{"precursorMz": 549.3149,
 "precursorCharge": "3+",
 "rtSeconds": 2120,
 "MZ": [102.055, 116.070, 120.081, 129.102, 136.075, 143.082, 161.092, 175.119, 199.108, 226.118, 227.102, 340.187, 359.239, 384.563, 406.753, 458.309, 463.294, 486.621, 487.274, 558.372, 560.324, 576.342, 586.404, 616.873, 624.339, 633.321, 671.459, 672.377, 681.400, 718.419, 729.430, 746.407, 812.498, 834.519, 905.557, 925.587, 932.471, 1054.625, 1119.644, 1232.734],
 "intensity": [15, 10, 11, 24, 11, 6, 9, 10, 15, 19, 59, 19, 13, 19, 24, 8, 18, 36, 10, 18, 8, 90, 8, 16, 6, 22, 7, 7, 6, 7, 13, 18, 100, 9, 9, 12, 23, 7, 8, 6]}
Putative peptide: STPQIDVAYIAKLAR (99%)
Modified residues: none
Chemical formula: C74H124N20O22
Calculated mass: 1644.9199 Da
From protein: Aspartyl/glutamyl-tRNA(Asn/Gln) amidotransferase subunit C (gatC, B2UMP5)
Location: 2-16
Species: Akkermansia muciniphila
Neutral mass: 1644.923 Da
Residues whose order the peaks leave open: S1-T2, P3-Q4, D6-V7, A11-K12, L13-A14
Fragment assignments: imm(Y) at 136.075 | a2 at 161.092 | y1 at 175.119 | y3 at 359.239 | y13^3 at 486.621 | y5 at 558.372 | y10^2 at 560.324 | y11^2 at 616.873 | y6 at 671.459 | y13^2 at 729.430 | y7 at 834.519 | y8 at 905.557 | y10 at 1119.644 | y11 at 1232.734
Another precursor seems to contribute: KIFEDLEGLPEIPEKVALR/4 at m/z 549.81, with y4 at 458.309 | y5 at 586.404 | b5 at 633.321 | b6 at 746.407 | y7 at 812.498 | y8 at 925.587 | b8 at 932.471 | y9 at 1054.625

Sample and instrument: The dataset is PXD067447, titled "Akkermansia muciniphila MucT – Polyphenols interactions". Sample from Akkermansia muciniphila ATCC BAA-835. Conditions of this sample: strain: MucT (ATCC BAA-835); material: cells; medium: basal medium; treatment: vehicle control; time: 12 h. The sample was digested using trypsin. MS/MS on Orbitrap Exploris 480, fragmentation by HCD.